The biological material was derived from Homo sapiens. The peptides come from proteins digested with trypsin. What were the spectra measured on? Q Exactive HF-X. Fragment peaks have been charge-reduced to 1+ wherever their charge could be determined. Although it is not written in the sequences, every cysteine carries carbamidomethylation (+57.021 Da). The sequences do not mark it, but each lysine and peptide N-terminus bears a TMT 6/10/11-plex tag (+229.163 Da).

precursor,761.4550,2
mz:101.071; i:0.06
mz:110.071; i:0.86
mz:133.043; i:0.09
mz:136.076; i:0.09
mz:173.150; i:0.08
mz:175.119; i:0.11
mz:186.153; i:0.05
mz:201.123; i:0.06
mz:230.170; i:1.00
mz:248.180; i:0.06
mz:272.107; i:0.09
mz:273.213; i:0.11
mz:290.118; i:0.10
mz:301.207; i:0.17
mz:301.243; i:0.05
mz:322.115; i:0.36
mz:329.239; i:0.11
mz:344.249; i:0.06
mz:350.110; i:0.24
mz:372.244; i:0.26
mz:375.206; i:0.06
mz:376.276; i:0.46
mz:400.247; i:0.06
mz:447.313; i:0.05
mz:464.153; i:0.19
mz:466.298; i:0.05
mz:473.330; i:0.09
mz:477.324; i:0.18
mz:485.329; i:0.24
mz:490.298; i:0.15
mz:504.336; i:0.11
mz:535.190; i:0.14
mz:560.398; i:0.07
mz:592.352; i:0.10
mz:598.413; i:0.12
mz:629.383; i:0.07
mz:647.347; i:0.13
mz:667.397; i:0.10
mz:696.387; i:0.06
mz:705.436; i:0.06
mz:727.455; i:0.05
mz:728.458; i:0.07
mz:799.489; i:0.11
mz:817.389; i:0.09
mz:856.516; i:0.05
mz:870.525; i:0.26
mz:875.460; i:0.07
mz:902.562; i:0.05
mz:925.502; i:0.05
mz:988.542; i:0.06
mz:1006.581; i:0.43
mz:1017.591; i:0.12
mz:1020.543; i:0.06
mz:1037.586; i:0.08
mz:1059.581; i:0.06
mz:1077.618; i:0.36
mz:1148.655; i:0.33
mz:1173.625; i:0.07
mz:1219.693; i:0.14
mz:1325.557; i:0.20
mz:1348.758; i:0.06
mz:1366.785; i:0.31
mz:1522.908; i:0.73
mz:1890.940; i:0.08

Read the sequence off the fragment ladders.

The 2+ precursor ion, m/z 761.4550, has neutral mass 1520.895 Da.

y ions, from the C-terminus, starting at water plus a proton (19.018):
y1 376.276: +357.258 = K(+229.16)
y2 504.336: +128.060 = Q
y3 667.397: +163.061 = Y
y ion 1037.586: +370.189 = an unassigned stretch
Spacing between the final y ion and MH+: 484.32 = a gap that could be R + V, after taking off the terminal +229.16

b ladder (N-terminus first), start = proton (1.007):
b1 301.207: +300.200 = A with the terminal +229.16
b2 372.244: +71.037 = A
b3 485.329: +113.085 = L/I
b4 598.413: +113.084 = L/I
b5 727.455: +129.042 = E

Between the cleavages of b 727.455 and y 667.397, by the precursor mass: 128.06 = Q

So the match is AALLEQYQK, and its mass works out to 1520.897 Da. The mass differences alone cannot distinguish L from I.

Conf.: 0.99
Explained peaks: 230.170 = whole tag, 376.276 = y1, 372.244 = b2, 485.329 = b3, 301.207 = b1, 598.413 = b4, 504.336 = y2, 273.213 = a1, 667.397 = y3, 136.076 = imm. Y, 1037.586 = y6, 101.071 = imm. Q, 344.249 = a2, 727.455 = b5